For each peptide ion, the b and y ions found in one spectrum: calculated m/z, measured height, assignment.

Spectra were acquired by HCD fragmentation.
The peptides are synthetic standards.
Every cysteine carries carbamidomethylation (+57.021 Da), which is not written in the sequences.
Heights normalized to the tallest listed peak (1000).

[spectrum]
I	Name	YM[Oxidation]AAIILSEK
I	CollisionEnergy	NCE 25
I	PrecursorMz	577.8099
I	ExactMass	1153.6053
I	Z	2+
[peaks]
- mz[147.113]=30 y1+
- mz[276.155]=20 y2+
- mz[311.106]=460 b2+
- mz[363.187]=110 y3+
- mz[382.143]=180 b3+
- mz[453.180]=100 b4+
- mz[476.271]=90 y4+
- mz[496.278]=130 y9++
- mz[566.264]=70 b5+
- mz[589.356]=170 y5+
- mz[679.348]=40 b6+
- mz[702.440]=180 y6+
- mz[773.477]=230 y7+
- mz[792.432]=20 b7+
- mz[844.514]=1000 y8+
- mz[991.549]=80 y9+

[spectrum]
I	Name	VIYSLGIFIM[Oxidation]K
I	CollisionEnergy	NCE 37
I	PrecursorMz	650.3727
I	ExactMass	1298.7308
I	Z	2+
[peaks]
- mz[147.113]=100 y1+
- mz[213.160]=1000 b2+
- mz[294.148]=790 y2+
- mz[376.223]=70 b3+
- mz[407.232]=410 y3+
- mz[463.255]=70 b4+
- mz[554.301]=460 y4+
- mz[633.361]=20 b6+
- mz[667.385]=90 y5+
- mz[724.406]=370 y6+
- mz[837.490]=150 y7+
- mz[924.522]=200 y8+
- mz[1006.597]=20 b9+
- mz[1087.586]=140 y9+

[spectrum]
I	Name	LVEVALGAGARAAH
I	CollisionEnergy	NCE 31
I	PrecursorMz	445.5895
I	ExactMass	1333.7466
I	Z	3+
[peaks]
- mz[156.077]=350 y1+
- mz[213.160]=510 b2+
- mz[227.114]=40 y2+
- mz[291.659]=30 y6++
- mz[298.151]=20 y3+
- mz[327.178]=60 y7++
- mz[342.202]=160 b3+
- mz[355.688]=330 y8++
- mz[412.230]=420 y9++
- mz[441.271]=20 b4+
- mz[447.749]=450 y10++
- mz[454.252]=30 y4+
- mz[497.283]=180 y11++
- mz[525.289]=40 y5+
- mz[561.804]=220 y12++
- mz[582.311]=320 y6+
- mz[611.339]=40 y13++
- mz[653.348]=190 y7+
- mz[710.369]=1000 y8+
- mz[823.453]=250 y9+
- mz[894.490]=240 y10+
- mz[993.559]=10 y11+

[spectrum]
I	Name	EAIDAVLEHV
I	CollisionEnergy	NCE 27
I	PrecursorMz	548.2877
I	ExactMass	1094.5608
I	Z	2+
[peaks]
- mz[118.086]=190 y1+
- mz[201.087]=580 b2+
- mz[255.145]=430 y2+
- mz[298.674]=10 y5++
- mz[314.171]=80 b3+
- mz[384.188]=260 y3+
- mz[391.706]=10 y7++
- mz[429.198]=50 b4+
- mz[448.248]=110 y8++
- mz[497.272]=770 y4+
- mz[500.235]=30 b5+
- mz[596.340]=490 y5+
- mz[599.304]=20 b6+
- mz[667.377]=480 y6+
- mz[782.404]=1000 y7+
- mz[895.488]=270 y8+
- mz[966.525]=20 y9+

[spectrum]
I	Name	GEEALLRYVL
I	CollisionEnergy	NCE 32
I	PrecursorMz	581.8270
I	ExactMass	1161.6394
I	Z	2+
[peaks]
- mz[132.102]=310 y1+
- mz[187.071]=910 b2+
- mz[231.170]=80 y2+
- mz[316.114]=340 b3+
- mz[385.214]=100 b7++
- mz[387.151]=160 b4+
- mz[500.235]=80 b5+
- mz[550.335]=390 y4+
- mz[663.419]=1000 y5+
- mz[769.420]=530 b7+
- mz[776.503]=900 y6+
- mz[847.540]=970 y7+
- mz[932.484]=560 b8+
- mz[976.583]=710 y8+
- mz[1031.552]=280 b9+

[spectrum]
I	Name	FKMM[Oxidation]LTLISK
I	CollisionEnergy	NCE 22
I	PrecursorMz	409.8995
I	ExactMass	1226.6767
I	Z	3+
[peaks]
- mz[147.113]=110 y1+
- mz[174.118]=30 y3++
- mz[230.660]=120 y4++
- mz[234.145]=300 y2+
- mz[276.171]=20 b2+
- mz[277.627]=60 b4++
- mz[281.184]=100 y5++
- mz[334.169]=90 b5++
- mz[337.726]=10 y6++
- mz[347.229]=530 y3+
- mz[384.693]=120 b6++
- mz[441.235]=10 b7++
- mz[460.313]=480 y4+
- mz[540.811]=100 y9++
- mz[554.247]=260 b4+
- mz[561.361]=1000 y5+
- mz[667.331]=110 b5+
- mz[674.445]=90 y6+
- mz[768.378]=100 b6+
- mz[881.462]=20 b7+